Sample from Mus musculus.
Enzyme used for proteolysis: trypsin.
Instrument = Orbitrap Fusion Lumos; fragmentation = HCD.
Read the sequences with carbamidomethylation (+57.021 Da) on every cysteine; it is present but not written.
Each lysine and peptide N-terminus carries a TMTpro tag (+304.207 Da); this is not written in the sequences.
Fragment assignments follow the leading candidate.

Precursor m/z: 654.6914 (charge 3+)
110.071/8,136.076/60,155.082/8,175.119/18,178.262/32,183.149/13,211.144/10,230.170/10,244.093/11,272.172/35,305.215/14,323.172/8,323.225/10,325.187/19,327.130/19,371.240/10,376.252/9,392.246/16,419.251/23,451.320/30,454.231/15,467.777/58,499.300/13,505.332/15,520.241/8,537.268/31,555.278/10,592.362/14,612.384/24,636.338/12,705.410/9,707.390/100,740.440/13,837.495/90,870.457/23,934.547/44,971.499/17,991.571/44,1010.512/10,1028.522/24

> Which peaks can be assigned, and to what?
175.119: y(1) +R
272.172: y(2) +P
371.240: y(3) +V
499.300: y(4) +Q
612.384: y(5) +L
740.440: y(6) +Q
837.495: y(7) +P
419.251: y(7)^2
934.547: y(8) +P
467.777: y(8)^2
991.571: y(9) +G
392.246: b(1) +S
505.332: b(2) +L
592.362: b(3) +S
707.390: b(4) +D
870.457: b(5) +Y
971.499: b(6) +T
1028.522: b(7) +G
1010.512: b(7)-H2O
155.082: int(GP)
323.172: int(PPQ)
325.187: int(QVP)
136.076: Imm-Y
305.215: cleaved tag

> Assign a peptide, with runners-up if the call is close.
SLSDYTGPPQLQVPR [99%]